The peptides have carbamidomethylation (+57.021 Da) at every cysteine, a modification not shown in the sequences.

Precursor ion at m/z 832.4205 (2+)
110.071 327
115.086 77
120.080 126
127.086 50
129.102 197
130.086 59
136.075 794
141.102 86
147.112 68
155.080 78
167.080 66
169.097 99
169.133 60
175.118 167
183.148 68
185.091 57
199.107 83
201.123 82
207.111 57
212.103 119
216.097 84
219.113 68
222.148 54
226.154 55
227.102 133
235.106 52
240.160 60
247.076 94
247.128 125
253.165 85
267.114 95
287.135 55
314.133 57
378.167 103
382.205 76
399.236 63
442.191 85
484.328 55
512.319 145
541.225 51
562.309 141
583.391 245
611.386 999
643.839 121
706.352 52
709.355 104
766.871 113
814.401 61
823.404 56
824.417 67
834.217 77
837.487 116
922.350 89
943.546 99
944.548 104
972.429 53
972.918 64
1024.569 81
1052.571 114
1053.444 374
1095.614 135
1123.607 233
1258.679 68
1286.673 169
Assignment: IRELVPESQAYMDL
Probability correct: 99%
Alternative assignments: none in contention
Bonds covered: 9 of 13
Precursor neutral mass: 1662.826 Da
Termini: one end was not made by the enzyme
Residues whose order the peaks leave open: I1-E3, P6-E7, S8-Q9
Matched peaks: b5 (611.386) | immonium Y (136.075) | y9 (1053.444) | a5 (583.391) | b10 (1123.607) | b11 (1286.673) | b4 (512.319) | b10^2 (562.309) | a10 (1095.614) | internal-PE (227.102) | y2 (247.128) | b11^2 (643.839) | b7 (837.487) | b9 (1052.571) | b13^2 (766.871) | b12^2 (709.355) | y3 (378.167) | internal-MD (247.076) | b2-NH3 (253.165) | internal-PESQ (442.191) | internal-SQ (216.097) | internal-PE-CO (199.107) | b3-NH3 (382.205) | a11 (1258.679) | b3 (399.236) | internal-PES (314.133) | internal-AY-CO (207.111) | p-H2O^2 (823.404) | internal-SQA (287.135) | internal-AY (235.106) | y4 (541.225)

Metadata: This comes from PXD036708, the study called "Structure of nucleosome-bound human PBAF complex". The sample was sourced from Homo sapiens. Sample conditions: strain: Expi293F; material: purified recombinant PBAF complex bound to acetylated nucleosome; treatment: DSS cross-linking with ADP-BeF3. The protease used was trypsin. Instrument: Q Exactive; fragmentation: HCD.